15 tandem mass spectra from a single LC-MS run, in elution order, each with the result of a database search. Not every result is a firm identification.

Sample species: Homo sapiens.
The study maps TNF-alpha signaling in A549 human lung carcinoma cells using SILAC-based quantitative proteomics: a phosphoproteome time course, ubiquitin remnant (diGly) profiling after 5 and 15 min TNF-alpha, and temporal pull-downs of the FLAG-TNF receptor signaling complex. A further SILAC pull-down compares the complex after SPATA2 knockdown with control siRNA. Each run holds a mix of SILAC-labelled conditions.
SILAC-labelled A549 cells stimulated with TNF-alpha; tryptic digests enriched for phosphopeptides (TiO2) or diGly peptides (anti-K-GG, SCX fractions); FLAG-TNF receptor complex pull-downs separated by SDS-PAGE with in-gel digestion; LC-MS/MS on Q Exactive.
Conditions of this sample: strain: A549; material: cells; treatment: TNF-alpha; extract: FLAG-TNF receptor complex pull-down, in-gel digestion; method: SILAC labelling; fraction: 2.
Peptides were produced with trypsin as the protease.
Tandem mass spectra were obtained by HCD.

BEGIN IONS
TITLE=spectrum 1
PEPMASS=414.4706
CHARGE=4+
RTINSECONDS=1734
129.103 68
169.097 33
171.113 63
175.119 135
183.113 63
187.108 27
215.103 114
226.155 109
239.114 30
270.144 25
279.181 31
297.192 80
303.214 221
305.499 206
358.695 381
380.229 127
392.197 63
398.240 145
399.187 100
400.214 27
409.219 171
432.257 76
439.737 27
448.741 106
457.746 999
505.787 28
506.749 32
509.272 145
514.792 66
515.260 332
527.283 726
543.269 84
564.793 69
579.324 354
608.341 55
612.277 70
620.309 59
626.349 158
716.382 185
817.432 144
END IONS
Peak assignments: 175.119 [y1]; 303.214 [y2]; 432.257 [y3]; 579.324 [y4]; 716.382 [y5]; 358.695 [y5^2+]; 817.432 [y6]; 409.219 [y6^2+]; 457.746 [y7^2+]; 305.499 [y7^3+]; 515.260 [y8^2+]; 564.793 [y9^2+]; 226.155 [b2]; 297.192 [b3]; 398.240 [b4]; 527.283 [b5]; 626.349 [b6]; 400.214 [y6-H2O^2+]; 448.741 [y7-H2O^2+]; 506.749 [y8-NH3^2+]; 620.309 [y10-H2O^2+]; 279.181 [b3-H2O]; 380.229 [b4-H2O]; 509.272 [b5-H2O]; 608.341 [b6-H2O]; 169.097 [int(PA)]; 187.108 [int(VD-CO)]; 215.103 [int(VD)]; 239.114 [int(TH)]; 270.144 [int(PAT)]; 399.187 [int(PATE)]; 612.277 [int(PTHFE)]
Ranked matches: {"KPATEVDPTHFEKR": 0.99}
Calculated monoisotopic mass: 1653.8475 Da
Matched intensity: 92%
Protein match: Tyrosine-protein kinase JAK1 (JAK1, P23458)

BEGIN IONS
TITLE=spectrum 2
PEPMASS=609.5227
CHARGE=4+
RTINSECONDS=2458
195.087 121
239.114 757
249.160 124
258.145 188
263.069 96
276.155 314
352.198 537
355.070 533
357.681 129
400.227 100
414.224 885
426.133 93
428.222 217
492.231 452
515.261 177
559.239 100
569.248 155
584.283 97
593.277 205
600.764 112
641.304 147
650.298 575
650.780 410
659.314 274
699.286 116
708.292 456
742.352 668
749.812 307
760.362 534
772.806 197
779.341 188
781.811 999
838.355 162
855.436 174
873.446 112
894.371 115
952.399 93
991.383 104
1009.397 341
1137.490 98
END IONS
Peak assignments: 276.155 [y2]; 492.231 [y4]; 593.277 [y5]; 650.298 [y6]; 779.341 [y7]; 894.371 [y8]; 1009.397 [y9]; 1137.490 [y10]; 569.248 [y10^2+]; 650.780 [y11^2+]; 708.292 [y12^2+]; 781.811 [y13^2+]; 838.355 [y14^2+]; 559.239 [y14^3+]; 239.114 [b2]; 352.198 [b3]; 515.261 [b4]; 659.314 [b6]; 760.362 [b7]; 873.446 [b8]; 258.145 [y2-H2O]; 991.383 [y9-H2O]; 699.286 [y12-H2O^2+]; 749.812 [y13-CH4SO^2+]; 772.806 [y13-H2O^2+]; 952.399 [y17-NH3^2+]; 584.283 [b5-H2O]; 641.304 [b6-H2O]; 742.352 [b7-H2O]; 855.436 [b8-H2O]; 428.222 [b8-H2O^2+]; 263.069 [int(M(+15.99)D)]; 426.133 [int(M(+15.99)DY)]
Ranked matches: {"THIYSGTLM(+15.99)DYKDDEGTSEEK": 0.99}
Calculated monoisotopic mass: 2434.0482 Da
Matched intensity: 83%
Protein match: Tyrosine-protein kinase JAK1 (JAK1, P23458)

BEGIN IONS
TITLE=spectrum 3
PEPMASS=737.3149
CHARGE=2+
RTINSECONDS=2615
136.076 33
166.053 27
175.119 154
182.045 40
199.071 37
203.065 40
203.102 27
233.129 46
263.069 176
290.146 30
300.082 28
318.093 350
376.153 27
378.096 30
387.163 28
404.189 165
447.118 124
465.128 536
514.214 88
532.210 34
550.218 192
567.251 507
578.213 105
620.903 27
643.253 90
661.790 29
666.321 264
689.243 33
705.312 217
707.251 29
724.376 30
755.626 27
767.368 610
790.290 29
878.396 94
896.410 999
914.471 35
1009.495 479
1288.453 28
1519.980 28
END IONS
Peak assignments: 175.119 [y1]; 290.146 [y2]; 404.189 [y3]; 567.251 [y4]; 666.321 [y5]; 767.368 [y6]; 896.410 [y7]; 1009.495 [y8]; 203.065 [b2]; 318.093 [b3]; 465.128 [b4]; 578.213 [b5]; 707.251 [b6]; 387.163 [y3-NH3]; 878.396 [y7-H2O]; 300.082 [b3-H2O]; 447.118 [b4-H2O]; 514.214 [b5-CH4SO]; 643.253 [b6-CH4SO]; 689.243 [b6-H2O]; 790.290 [b7-H2O]; 550.218 [a5]; 705.312 [precursor-CH4SO^2+]; 263.069 [int(DM(+15.99))]; 376.153 [int(DM(+15.99)I)]; 378.096 [int(DDM(+15.99))]; 136.076 [imm(Y)]
Ranked matches: {"SDDM(+15.99)IETVYNDR": 0.99}
Calculated monoisotopic mass: 1472.6089 Da
Matched intensity: 93%
Protein match: Rho guanine nucleotide exchange factor 10 (ARHGEF10, O15013)

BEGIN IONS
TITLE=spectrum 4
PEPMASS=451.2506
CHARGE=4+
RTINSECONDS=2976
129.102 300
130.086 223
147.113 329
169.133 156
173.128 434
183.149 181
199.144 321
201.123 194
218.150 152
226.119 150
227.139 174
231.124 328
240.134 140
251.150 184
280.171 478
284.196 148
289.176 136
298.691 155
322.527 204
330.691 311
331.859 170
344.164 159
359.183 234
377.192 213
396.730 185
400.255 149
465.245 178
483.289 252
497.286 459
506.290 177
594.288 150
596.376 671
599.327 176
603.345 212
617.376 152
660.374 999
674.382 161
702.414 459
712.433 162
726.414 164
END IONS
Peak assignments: 147.113 [y1]; 218.150 [y2]; 660.374 [y6]; 330.691 [y6^2+]; 599.327 [y11^2+]; 506.290 [b9^2+]; 129.102 [y1-H2O]; 130.086 [y1-NH3]; 201.123 [y2-NH3]; 400.255 [y4-CH4SO]; 596.376 [y6-CH4SO]; 298.691 [y6-CH4SO^2+]; 240.134 [b2-H2O]; 377.192 [b3-H2O]; 497.286 [b9-H2O^2+]; 344.164 [int(PVM(+15.99))]; 617.376 [int(PLLVGH)]
Ranked matches: {"EKHPLLVGHMPVM(+15.99)VAK": 0.90}
Calculated monoisotopic mass: 1800.9743 Da
Matched intensity: 49%
Protein match: Rho guanine nucleotide exchange factor 10 (ARHGEF10, O15013)

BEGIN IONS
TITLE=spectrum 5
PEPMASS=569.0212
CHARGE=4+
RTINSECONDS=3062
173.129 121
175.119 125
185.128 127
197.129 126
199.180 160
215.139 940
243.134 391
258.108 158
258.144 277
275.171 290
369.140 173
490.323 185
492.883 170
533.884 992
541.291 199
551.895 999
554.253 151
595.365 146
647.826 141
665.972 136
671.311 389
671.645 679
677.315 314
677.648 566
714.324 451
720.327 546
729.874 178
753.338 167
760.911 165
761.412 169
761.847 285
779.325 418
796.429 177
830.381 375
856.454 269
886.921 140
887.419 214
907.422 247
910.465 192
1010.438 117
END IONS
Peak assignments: 275.171 [y2]; 779.325 [y6]; 907.422 [y7]; 761.847 [y12^2+]; 830.381 [y13^2+]; 886.921 [y14^2+]; 677.315 [y16^3+]; 720.327 [y17^3+]; 243.134 [b2]; 258.144 [y2-NH3]; 753.338 [y12-NH3^2+]; 215.139 [a2]; 677.648 [y16^3+ 13C]; 887.419 [y14^2+ 13C]
Ranked matches: {"LEEQLHNEMQLKDEMEQK with an M+1 precursor": 0.90}
Calculated monoisotopic mass: 2271.0511 Da
Matched intensity: 43%
Protein match: Rho-associated protein kinase 1 (ROCK1, Q13464)

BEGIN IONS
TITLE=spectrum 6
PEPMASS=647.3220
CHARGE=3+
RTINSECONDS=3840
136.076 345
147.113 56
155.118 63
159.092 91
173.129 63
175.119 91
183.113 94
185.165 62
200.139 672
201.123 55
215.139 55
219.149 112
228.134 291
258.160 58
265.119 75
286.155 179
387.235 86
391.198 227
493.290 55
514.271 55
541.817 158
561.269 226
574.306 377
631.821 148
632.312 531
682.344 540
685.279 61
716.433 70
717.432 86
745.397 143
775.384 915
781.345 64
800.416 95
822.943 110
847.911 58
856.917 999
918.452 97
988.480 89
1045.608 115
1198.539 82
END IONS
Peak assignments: 175.119 [y1]; 387.235 [y6^2+]; 574.306 [y10^2+]; 631.821 [y11^2+]; 682.344 [y12^2+]; 775.384 [y13^2+]; 856.917 [y14^2+]; 228.134 [b2]; 391.198 [b3]; 847.911 [y14-H2O^2+]; 200.139 [a2]; 173.129 [int(VT-CO)]; 183.113 [int(VT-H2O)]; 201.123 [int(VT)]; 136.076 [imm(Y)]; 159.092 [imm(W)]
Ranked matches: {"NLYWTDTGTDRIEVTR": 0.90}
Calculated monoisotopic mass: 1938.9436 Da
Matched intensity: 65%

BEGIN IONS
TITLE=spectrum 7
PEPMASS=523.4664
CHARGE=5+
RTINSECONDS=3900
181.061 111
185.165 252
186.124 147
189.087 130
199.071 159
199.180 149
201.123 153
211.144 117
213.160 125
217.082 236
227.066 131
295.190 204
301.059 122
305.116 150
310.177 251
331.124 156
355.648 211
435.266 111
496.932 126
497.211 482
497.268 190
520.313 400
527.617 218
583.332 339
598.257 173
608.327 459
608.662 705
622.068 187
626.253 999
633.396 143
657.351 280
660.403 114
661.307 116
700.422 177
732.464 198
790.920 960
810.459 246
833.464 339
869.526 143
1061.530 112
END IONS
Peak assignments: 310.177 [y2]; 520.313 [y4]; 633.396 [y5]; 732.464 [y6]; 869.526 [y7]; 435.266 [y7^2+]; 790.920 [y13^2+]; 527.617 [y13^3+]; 608.327 [y16^3+]; 657.351 [y17^3+]; 227.066 [b2-H2O]; 497.211 [b4-H2O]; 626.253 [b5-H2O]; 217.082 [a2]; 331.124 [a3]; 185.165 [int(VL-CO)]; 186.124 [int(GK)]; 211.144 [int(LP)]; 213.160 [int(VL)]; 608.662 [y16^3+ 13C]
Ranked matches: {"EDNREFGGKPEDEQLHVLPLYK": 0.90}
Calculated monoisotopic mass: 2612.2871 Da
Matched intensity: 65%
Protein match: Methylcytosine dioxygenase TET2 (TET2, Q6N021)

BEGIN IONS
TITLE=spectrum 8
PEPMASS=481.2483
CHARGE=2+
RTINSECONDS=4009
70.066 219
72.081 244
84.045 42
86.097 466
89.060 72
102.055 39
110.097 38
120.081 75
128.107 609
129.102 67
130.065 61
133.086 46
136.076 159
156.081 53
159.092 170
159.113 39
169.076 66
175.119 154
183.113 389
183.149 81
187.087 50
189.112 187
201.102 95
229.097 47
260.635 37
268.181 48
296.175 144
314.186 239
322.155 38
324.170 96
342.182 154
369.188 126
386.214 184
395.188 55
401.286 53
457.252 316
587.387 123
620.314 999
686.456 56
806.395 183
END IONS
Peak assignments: 175.119 [y1]; 386.214 [y3]; 457.252 [y4]; 620.314 [y5]; 806.395 [y6]; 342.182 [b2]; 369.188 [y3-NH3]; 395.188 [y6-NH3^2+]; 324.170 [b2-H2O]; 128.107 [a1]; 314.186 [a2]; 70.066 [imm(P)]; 86.097 [imm(L/I)]; 136.076 [imm(Y)]; 159.092 [imm(W)]
Ranked matches: {"(+42.01)-LWYAPNR": 0.99}
Calculated monoisotopic mass: 960.4818 Da
Matched intensity: 65%
Protein match: Tyrosine-protein kinase JAK1 (JAK1, P23458)

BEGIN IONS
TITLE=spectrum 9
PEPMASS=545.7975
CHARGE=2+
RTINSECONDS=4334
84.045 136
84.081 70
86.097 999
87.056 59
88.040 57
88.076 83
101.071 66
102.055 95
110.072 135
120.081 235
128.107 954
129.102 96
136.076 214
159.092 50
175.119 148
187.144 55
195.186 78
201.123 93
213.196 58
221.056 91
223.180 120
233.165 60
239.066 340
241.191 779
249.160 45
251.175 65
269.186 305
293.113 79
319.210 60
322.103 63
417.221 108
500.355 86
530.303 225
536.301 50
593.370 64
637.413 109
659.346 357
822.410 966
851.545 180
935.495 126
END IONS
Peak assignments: 175.119 [y1]; 417.221 [y3]; 530.303 [y4]; 659.346 [y5]; 822.410 [y6]; 935.495 [y7]; 269.186 [b2]; 251.175 [b2-H2O]; 128.107 [a1]; 241.191 [a2]; 293.113 [int(YE)]; 84.045 [imm(E-H2O)]; 86.097 [imm(L/I)]; 87.056 [imm(N)]; 101.071 [imm(Q)]; 102.055 [imm(E)]; 136.076 [imm(Y)]
Ranked matches: {"(+42.01)-LLYEIQNR": 0.99}
Calculated monoisotopic mass: 1089.5819 Da
Matched intensity: 71%
Protein match: OTU domain-containing protein 4 (OTUD4, Q01804)

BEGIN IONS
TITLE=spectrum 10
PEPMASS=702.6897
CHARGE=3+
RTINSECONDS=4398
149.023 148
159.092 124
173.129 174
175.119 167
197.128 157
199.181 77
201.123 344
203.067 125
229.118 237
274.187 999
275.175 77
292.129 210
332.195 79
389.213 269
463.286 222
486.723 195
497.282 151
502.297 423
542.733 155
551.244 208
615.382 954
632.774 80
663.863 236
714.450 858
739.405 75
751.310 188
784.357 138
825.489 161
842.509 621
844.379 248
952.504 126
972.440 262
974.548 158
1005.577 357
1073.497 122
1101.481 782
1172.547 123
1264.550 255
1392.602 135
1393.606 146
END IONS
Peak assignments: 175.119 [y1]; 274.187 [y2]; 389.213 [y3]; 502.297 [y4]; 615.382 [y5]; 714.450 [y6]; 842.509 [y7]; 1005.577 [y8]; 952.504 [y15^2+]; 203.067 [b2]; 844.379 [b7]; 972.440 [b8]; 486.723 [b8^2+]; 1101.481 [b9]; 551.244 [b9^2+]; 1264.550 [b10]; 632.774 [b10^2+]; 1392.602 [b11]; 825.489 [y7-NH3]; 542.733 [b9-NH3^2+]; 201.123 [int(DL-CO)]; 229.118 [int(DL)]; 292.129 [int(YQ)]; 1393.606 [b11 13C]
Ranked matches: {"SDLERQN(+0.98)QEYQVLLDVR": 0.60, "SDLERQ(+0.98)NQEYQVLLDVR": 0.35}
Localization is not certain.

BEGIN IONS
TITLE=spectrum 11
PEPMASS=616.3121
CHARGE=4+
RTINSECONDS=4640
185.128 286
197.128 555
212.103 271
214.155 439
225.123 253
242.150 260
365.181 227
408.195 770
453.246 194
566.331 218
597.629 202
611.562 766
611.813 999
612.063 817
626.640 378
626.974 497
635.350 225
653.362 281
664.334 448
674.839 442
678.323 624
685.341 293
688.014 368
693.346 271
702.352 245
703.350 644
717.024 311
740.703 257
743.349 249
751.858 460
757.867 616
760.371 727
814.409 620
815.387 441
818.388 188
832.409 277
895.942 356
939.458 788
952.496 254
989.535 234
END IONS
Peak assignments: 408.195 [y3]; 678.323 [y6]; 815.387 [y7]; 693.346 [y12^2+]; 757.867 [y13^2+]; 814.409 [y14^2+]; 895.942 [y15^2+]; 597.629 [y15^3+]; 939.458 [y16^2+]; 626.640 [y16^3+]; 664.334 [y17^3+]; 688.014 [y18^3+]; 717.024 [y19^3+]; 740.703 [y20^3+]; 242.150 [b2]; 225.123 [b2-NH3]; 453.246 [b5-H2O]; 566.331 [b6-H2O]; 653.362 [b7-H2O]; 214.155 [a2]; 611.562 [precursor-H2O^4+]; 611.813 [precursor-NH3^4+]; 185.128 [int(LA)]; 612.063 [precursor-NH3^4+ 13C]; 626.974 [y16^3+ 13C]
Ranked matches: {"QLASALSYLEDKDLVHGNVC(+57.02)TK with an M+1 precursor": 0.90}
Calculated monoisotopic mass: 2460.2319 Da
Matched intensity: 68%
Protein match: Tyrosine-protein kinase JAK1 (JAK1, P23458)

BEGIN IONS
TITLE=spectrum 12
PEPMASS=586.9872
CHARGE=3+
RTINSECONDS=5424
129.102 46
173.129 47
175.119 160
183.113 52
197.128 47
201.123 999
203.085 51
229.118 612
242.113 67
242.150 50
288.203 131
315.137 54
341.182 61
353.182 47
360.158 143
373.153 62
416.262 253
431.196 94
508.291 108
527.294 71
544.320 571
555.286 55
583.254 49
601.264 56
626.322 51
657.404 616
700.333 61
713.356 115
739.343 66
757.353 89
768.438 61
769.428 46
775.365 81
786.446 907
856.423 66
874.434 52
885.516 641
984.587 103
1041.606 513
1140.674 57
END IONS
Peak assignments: 175.119 [y1]; 288.203 [y2]; 416.262 [y3]; 544.320 [y4]; 657.404 [y5]; 786.446 [y6]; 885.516 [y7]; 984.587 [y8]; 1041.606 [y9]; 1140.674 [y10]; 229.118 [b2]; 360.158 [b3]; 431.196 [b4]; 775.365 [b8]; 874.434 [b9]; 527.294 [y4-NH3]; 768.438 [y6-H2O]; 601.264 [b6-H2O]; 700.333 [b7-H2O]; 757.353 [b8-H2O]; 856.423 [b9-H2O]; 201.123 [a2]; 203.085 [int(MA)]; 242.150 [int(IQ)]
Ranked matches: {"DLMASTVGVVEIQQLR": 0.99}
Calculated monoisotopic mass: 1757.9346 Da
Matched intensity: 87%
Protein match: Rho guanine nucleotide exchange factor 10 (ARHGEF10, O15013)

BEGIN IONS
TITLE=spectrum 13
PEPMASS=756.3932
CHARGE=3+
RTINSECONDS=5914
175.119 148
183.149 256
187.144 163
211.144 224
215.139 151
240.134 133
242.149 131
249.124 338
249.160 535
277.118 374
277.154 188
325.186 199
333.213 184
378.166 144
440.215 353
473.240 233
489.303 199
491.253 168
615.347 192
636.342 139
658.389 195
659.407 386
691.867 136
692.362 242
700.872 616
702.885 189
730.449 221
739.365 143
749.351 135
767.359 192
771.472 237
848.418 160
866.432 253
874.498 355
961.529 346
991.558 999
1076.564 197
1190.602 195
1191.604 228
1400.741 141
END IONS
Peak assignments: 333.213 [y3]; 489.303 [y5]; 659.407 [y7]; 730.449 [y8]; 874.498 [y10]; 961.529 [y11]; 1400.741 [y15]; 700.872 [y15^2+]; 277.118 [b2]; 491.253 [b4]; 767.359 [b6]; 866.432 [b7]; 1076.564 [b9]; 1190.602 [b10]; 691.867 [y15-H2O^2+]; 692.362 [y15-NH3^2+]; 473.240 [b4-H2O]; 749.351 [b6-H2O]; 848.418 [b7-H2O]; 249.124 [a2]; 739.365 [a6]; 183.149 [int(PL-CO)]; 187.144 [int(LT-CO)]; 211.144 [int(PL)]; 215.139 [int(LT)]; 242.149 [int(AGL)]; 325.186 [int(PLN)]; 378.166 [int(TFE)]; 440.215 [int(PLND)]; 1191.604 [b10 13C]
Ranked matches: {"EFLTFEVPLNDSGSAGLGVSVK with an M+1 precursor": 0.90}
Calculated monoisotopic mass: 2265.1529 Da
Matched intensity: 70%
Protein match: Partitioning defective 3 homolog (PARD3, Q8TEW0)

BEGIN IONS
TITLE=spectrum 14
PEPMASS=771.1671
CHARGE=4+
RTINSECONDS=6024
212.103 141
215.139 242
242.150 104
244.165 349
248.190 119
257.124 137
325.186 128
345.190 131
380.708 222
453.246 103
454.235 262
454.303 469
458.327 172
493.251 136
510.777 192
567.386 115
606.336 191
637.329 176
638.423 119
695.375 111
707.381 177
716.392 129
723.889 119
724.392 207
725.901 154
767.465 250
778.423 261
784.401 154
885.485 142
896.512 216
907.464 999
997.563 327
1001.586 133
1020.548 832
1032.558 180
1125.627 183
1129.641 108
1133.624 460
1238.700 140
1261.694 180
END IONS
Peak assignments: 244.165 [y2]; 454.303 [y4]; 567.386 [y5]; 638.423 [y6]; 767.465 [y7]; 896.512 [y8]; 997.563 [y9]; 1125.627 [y10]; 1238.700 [y11]; 493.251 [b5]; 606.336 [b6]; 707.381 [b7]; 778.423 [b8]; 907.464 [b9]; 454.235 [b9^2+]; 1020.548 [b10]; 510.777 [b10^2+]; 1133.624 [b11]; 1261.694 [b12]; 695.375 [b13^2+]; 723.889 [b14^2+]; 716.392 [y13-H2O^2+]; 345.190 [b7-H2O^2+]; 380.708 [b8-H2O^2+]; 212.103 [int(NP)]; 215.139 [int(LT)]; 242.150 [int(LQ)]; 257.124 [int(QQ)]; 325.186 [int(PNL)]; 453.246 [int(PNLQ)]; 724.392 [b14^2+ 13C]
Ranked matches: {"HGLANLTAELLQQGANPNLQTEEALPLPK with an M+1 precursor": 0.85}
Calculated monoisotopic mass: 3079.6302 Da
Matched intensity: 85%
Protein match: Rabankyrin-5 (ANKFY1, Q9P2R3)

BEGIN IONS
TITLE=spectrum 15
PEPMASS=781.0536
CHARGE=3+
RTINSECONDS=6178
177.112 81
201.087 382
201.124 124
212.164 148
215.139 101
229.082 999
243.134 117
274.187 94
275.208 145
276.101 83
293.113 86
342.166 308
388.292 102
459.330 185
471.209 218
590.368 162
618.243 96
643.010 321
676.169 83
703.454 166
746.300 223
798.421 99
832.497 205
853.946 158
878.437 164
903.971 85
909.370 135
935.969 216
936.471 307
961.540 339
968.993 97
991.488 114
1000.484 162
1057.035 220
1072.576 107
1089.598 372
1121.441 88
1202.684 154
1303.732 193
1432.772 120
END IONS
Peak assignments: 275.208 [y2]; 388.292 [y3]; 459.330 [y4]; 590.368 [y5]; 703.454 [y6]; 832.497 [y7]; 961.540 [y8]; 1089.598 [y9]; 1202.684 [y10]; 1303.732 [y11]; 1432.772 [y12]; 798.421 [y13^2+]; 618.243 [b5]; 746.300 [b6]; 909.370 [b7]; 1072.576 [y9-NH3]; 853.946 [y14-NH3^2+]; 1121.441 [b9-H2O]; 215.139 [int(TL)]; 243.134 [int(LE)]; 293.113 [int(YE)]
Ranked matches: {"(+42.01)-SDLEMQYETLQEELMALKK": 0.98}
Calculated monoisotopic mass: 2340.1229 Da
Matched intensity: 44%
Protein match: Keratin, type I cytoskeletal 9 (KRT9, P35527)